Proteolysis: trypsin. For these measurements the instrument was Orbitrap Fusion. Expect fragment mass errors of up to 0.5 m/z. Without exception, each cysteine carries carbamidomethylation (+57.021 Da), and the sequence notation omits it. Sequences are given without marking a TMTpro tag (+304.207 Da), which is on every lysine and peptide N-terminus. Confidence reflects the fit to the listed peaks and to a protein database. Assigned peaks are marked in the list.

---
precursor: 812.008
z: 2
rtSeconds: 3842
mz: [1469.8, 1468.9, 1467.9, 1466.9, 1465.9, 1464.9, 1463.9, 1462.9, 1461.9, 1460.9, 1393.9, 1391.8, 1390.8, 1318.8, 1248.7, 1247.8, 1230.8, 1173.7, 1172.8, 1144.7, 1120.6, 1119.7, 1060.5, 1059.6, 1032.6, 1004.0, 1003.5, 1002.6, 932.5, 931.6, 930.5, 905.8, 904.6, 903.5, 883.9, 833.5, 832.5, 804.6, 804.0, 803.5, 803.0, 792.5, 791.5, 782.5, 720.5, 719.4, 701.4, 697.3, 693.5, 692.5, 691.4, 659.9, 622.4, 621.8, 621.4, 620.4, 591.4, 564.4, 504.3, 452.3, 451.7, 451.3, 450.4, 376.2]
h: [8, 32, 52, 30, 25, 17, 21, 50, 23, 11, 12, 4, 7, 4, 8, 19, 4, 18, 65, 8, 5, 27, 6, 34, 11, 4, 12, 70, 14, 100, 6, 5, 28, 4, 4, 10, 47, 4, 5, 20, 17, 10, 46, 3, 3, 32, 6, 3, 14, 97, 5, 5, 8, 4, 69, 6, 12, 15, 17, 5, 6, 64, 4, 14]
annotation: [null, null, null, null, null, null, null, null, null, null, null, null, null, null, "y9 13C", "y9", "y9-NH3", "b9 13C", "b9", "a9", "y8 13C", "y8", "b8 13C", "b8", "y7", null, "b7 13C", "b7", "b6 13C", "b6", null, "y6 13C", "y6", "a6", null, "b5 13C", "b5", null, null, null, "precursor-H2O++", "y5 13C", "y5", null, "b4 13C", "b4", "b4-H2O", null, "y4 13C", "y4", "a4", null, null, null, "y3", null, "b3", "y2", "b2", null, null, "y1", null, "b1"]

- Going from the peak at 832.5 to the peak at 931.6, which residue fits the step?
  The peaks are 99.1 apart, matching valine (V) with residue mass 99.1.

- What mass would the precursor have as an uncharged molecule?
  1622.001 Da [(m/z − 1.00728) × 2].

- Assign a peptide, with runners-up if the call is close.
  AQSQLVAGIK (confident, 99%)

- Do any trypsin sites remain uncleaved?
  The peptide contains none.

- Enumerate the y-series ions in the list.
  y1, y2, y3, y4, y5, y6, y7, y8 and y9.

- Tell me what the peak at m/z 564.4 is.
  What appears at m/z 564.4 is y2, namely the last 2 residues (IK), charge 1+.

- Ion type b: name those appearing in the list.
  b1, b2, b3, b4, b5, b6, b7, b8 and b9.